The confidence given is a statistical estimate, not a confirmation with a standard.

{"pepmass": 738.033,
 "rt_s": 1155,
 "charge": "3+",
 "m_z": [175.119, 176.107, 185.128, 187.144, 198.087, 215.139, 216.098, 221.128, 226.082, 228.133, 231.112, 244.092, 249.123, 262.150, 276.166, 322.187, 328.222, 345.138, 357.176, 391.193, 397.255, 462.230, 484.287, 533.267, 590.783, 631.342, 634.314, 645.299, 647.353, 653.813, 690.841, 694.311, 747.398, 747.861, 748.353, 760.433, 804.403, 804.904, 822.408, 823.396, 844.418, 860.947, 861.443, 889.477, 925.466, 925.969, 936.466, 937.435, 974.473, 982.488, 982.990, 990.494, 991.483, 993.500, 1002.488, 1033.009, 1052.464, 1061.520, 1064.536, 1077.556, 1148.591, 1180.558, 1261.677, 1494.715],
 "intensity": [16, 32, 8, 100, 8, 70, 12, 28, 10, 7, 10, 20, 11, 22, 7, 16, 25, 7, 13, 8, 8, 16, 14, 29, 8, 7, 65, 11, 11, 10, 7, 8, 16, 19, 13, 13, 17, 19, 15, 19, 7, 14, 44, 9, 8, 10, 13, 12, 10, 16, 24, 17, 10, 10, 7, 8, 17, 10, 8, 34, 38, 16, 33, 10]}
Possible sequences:
* FTNELINSIKDDKNEEFR | 99%
Intensity explained: 29%
Protein: Chromosomal replication initiator protein DnaA (dnaA, L7VKM0)
Protein positions: 177-194
Observed mass: 2211.077 Da
Ion assignments: y1 at 175.119; a2 at 221.128; b2-18 at 231.112; b2 at 249.123; y2 at 322.187; TNE internal at 345.138; NEL internal at 357.176; y9^2 at 590.783; y11^2 at 690.841; y5 at 694.311; y12^2 at 747.861; y13^2 at 804.403; y13^2 M+1 at 804.904; y6 at 822.408; y14^2 at 860.947; y15^2 at 925.466; y15^2 M+1 at 925.969; y7 at 937.435; y16^2 at 982.488; y16^2 M+1 at 982.990; y17^2 at 1033.009; y8 at 1052.464; y9 at 1180.558; y12 at 1494.715
Further peaks fit a co-eluting peptide: TILASTELYSHIK (2+, m/z 738.41): b2 at 215.139; b3 at 328.222; y3 at 397.255; y4 at 484.287; y5 at 647.353; y6 at 760.433; y7 at 889.477; y9 at 1077.556; y10 at 1148.591; y11 at 1261.677

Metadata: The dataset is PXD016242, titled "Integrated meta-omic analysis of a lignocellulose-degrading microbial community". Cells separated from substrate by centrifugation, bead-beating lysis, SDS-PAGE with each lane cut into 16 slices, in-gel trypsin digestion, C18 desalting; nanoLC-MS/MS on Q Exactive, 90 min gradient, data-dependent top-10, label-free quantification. Sample conditions: organism: SEM1b microbial consortium (Ruminiclostridium thermocellum, Coprothermobacter proteolyticus, Methanothermobacter thermautotrophicus and others); material: cells from culture; medium: spruce cellulose medium; time: 18 h. The proteins were cleaved with trypsin. The peptide ions were fragmented by HCD; the mass spectrometer was Q Exactive.